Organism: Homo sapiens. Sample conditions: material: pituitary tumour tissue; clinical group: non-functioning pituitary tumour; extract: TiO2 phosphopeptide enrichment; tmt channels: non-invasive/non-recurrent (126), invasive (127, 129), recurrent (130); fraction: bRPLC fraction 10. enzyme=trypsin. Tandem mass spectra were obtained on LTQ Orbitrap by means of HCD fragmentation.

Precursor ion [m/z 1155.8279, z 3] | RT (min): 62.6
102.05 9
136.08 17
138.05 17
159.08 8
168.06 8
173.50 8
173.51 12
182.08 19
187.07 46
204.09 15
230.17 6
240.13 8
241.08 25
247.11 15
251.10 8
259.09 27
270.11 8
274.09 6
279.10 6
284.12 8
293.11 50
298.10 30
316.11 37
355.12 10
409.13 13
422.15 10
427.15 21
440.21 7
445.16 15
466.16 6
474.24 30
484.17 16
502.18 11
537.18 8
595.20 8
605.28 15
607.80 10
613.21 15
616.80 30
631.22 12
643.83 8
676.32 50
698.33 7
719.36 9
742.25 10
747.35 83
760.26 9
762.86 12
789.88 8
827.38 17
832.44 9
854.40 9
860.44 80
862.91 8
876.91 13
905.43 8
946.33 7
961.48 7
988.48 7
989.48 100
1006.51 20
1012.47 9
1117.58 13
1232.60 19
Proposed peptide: EDMAALEK(+229.16)DYEEVGVDSVEGEGEEEGEEY - 0.80; else EDAMALEK(+229.16)DYEEVGVDSVEGEGEEEGEEY - 0.10
Neutral mass: 3464.462 Da
Interpreted peaks for the leading candidate: 102.05: a1; 136.08: Y immonium; 182.08: y1; 230.17: cleaved tag; 293.11: y2-H2O; 298.10: int(EGE-H2O); 316.11: int(EGE); 422.15: y3-H2O; 445.16: int(EGEE); 537.18: int(DYEE); 607.80: b9-H2O++; 616.80: b9++; 698.33: b10++; 762.86: b11++; 827.38: b12++; 876.91: b13++; 905.43: b14++; 1012.47: b16++; 1117.58: b8; 1232.60: b9